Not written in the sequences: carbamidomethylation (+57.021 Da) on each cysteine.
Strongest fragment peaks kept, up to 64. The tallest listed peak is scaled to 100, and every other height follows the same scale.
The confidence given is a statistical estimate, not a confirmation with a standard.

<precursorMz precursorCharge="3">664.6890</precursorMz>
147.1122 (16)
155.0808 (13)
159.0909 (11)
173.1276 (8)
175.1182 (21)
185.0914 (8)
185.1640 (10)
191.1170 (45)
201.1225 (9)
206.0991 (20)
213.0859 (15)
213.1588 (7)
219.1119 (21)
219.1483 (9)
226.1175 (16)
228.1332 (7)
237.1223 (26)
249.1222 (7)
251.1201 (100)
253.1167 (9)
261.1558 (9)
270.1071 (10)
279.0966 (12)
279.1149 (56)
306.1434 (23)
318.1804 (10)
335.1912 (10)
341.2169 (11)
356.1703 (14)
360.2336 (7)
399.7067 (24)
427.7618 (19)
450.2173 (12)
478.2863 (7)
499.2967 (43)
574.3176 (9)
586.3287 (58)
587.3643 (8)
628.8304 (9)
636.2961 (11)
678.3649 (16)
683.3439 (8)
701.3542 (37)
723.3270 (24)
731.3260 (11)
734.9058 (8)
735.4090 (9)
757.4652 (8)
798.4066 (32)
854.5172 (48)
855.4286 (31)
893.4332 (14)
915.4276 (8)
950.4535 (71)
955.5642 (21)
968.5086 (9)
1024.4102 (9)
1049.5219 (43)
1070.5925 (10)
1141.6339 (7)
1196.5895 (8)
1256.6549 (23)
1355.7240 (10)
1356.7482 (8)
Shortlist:
1. AFTGFIVDADTPGIQVGRK (0.99)
PTMs: none | Calculated monoisotopic mass: 1991.0476 Da | Precursor mass error: -1.2 ppm | Share of listed intensity explained: 28% | Bond coverage: 12 of 18 | Source protein: Medium-chain specific acyl-CoA dehydrogenase, mitochondrial (ACADM, A0A671WIF2) | Neutral mass: 1991.045 Da | Order taken from the database: A1-F2, T3-F5, G13-I14, Q15-V16, G17-R18
Assignments: y1 = 147.1122 | a2 = 191.1170 | b2 = 219.1119 | int FTG = 306.1434 | int GFI = 318.1804 | int IQV = 341.2169 | y3 = 360.2336 | y8^2 = 427.7618 | y9^2 = 478.2863 | y5 = 587.3643 | y12^2 = 628.8304 | y13^2 = 678.3649 | y14^2 = 734.9058 | y14^2 M+1 = 735.4090 | y7 = 757.4652 | y8 = 854.5172 | y9 = 955.5642 | y10 = 1070.5925 | y11 = 1141.6339 | y12 = 1256.6549 | y13 = 1355.7240

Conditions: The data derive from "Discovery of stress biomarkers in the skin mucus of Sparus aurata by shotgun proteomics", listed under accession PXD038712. Organism: Sparus aurata. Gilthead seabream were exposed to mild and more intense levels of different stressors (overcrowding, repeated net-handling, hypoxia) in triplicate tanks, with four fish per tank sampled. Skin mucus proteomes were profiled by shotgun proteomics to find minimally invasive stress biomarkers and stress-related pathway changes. Recorded for this sample: material: skin mucus; treatment: hypoxia. Enzyme used for proteolysis: trypsin. Spectra were acquired on Q Exactive.